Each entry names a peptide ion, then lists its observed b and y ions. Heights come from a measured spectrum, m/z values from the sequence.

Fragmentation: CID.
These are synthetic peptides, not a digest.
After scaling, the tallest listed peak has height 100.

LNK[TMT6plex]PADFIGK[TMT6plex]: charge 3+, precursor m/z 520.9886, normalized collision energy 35
228.134;2.0 "b2+"
273.694;2.0 "y3++"
293.200;2.0 "b3++"
347.228;2.0 "y4++"
376.276;19.0 "y1+"
377.245;10.0 "b5++"
433.297;100.0 "y2+"
434.758;31.0 "b6++"
488.787;25.0 "y7++"
508.292;46.0 "b7++"
546.381;32.0 "y3+"
564.834;75.0 "b8++"
585.392;26.0 "b3+"
593.345;8.0 "b9++"
667.416;12.0 "y8++"
693.450;20.0 "y4+"
808.477;6.0 "y5+"
868.509;3.0 "b6+"
976.567;3.0 "y7+"
1015.577;1.0 "b7+"

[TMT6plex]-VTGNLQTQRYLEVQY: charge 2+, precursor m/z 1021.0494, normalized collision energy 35
329.239;5.0 "b1+"
430.286;3.0 "b2+"
487.308;2.0 "b3+"
600.306;2.0 "y9++"
601.351;9.0 "b4+"
614.354;9.0 "b9++"
695.886;10.0 "b10++"
714.435;8.0 "b5+"
752.428;17.0 "b11++"
814.398;2.0 "y6+"
816.949;100.0 "b12++"
842.493;14.0 "b6+"
866.483;53.0 "b13++"
930.512;94.0 "b14++"
943.541;5.0 "b7+"
970.499;6.0 "y7+"
1071.600;5.0 "b8+"
1098.558;4.0 "y8+"
1199.605;9.0 "y9+"
1227.701;3.0 "b9+"
1327.664;7.0 "y10+"
1390.764;2.0 "b10+"
1440.748;5.0 "y11+"
1503.848;5.0 "b11+"
1554.791;2.0 "y12+"
1611.812;7.0 "y13+"
1632.891;7.0 "b12+"
1712.860;16.0 "y14+"
1731.959;6.0 "b13+"

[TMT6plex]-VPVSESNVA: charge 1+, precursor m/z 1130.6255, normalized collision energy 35
329.239;7.0 "b1+"
426.291;2.0 "b2+"
525.360;14.0 "b3+"
606.273;1.0 "y6+"
612.392;8.0 "b4+"
741.434;27.0 "b5+"
802.394;52.0 "y8+"
828.466;15.0 "b6+"
942.509;65.0 "b7+"
1041.578;100.0 "b8+"

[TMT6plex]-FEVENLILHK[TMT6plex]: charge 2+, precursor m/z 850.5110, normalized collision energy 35
376.276;86.0 "y1+"
377.239;30.0 "b1+"
426.797;2.0 "y5++"
483.819;1.0 "y6++"
506.281;64.0 "b2+"
513.335;98.0 "y2+"
548.340;5.0 "y7++"
605.350;35.0 "b3+"
626.419;100.0 "y3+"
662.877;16.0 "b9++"
734.392;55.0 "b4+"
739.503;55.0 "y4+"
961.519;86.0 "b6+"
966.630;40.0 "y6+"
1074.603;96.0 "b7+"
1095.672;32.0 "y7+"
1187.687;90.0 "b8+"
1194.741;34.0 "y8+"
1323.783;25.0 "y9+"
1324.746;46.0 "b9+"

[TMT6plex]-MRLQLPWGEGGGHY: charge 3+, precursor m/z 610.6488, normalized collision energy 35
188.584;1.0 "y3++"
319.140;3.0 "y2+"
338.638;2.0 "y7++"
376.162;1.0 "y3+"
379.731;2.0 "b4++"
433.183;1.0 "y4+"
436.273;3.0 "b5++"
480.204;2.0 "y9++"
484.799;3.0 "b6++"
490.204;4.0 "y5+"
517.312;2.0 "b2+"
536.746;2.0 "y10++"
577.839;7.0 "b7++"
600.775;3.0 "y11++"
657.317;3.0 "y12++"
670.871;21.0 "b9++"
676.269;3.0 "y7+"
699.382;26.0 "b10++"
727.892;16.0 "b11++"
735.368;3.0 "y13++"
756.403;100.0 "b12++"
758.454;8.0 "b4+"
824.933;7.0 "b13++"
862.348;4.0 "y8+"
871.539;3.0 "b5+"
959.401;3.0 "y9+"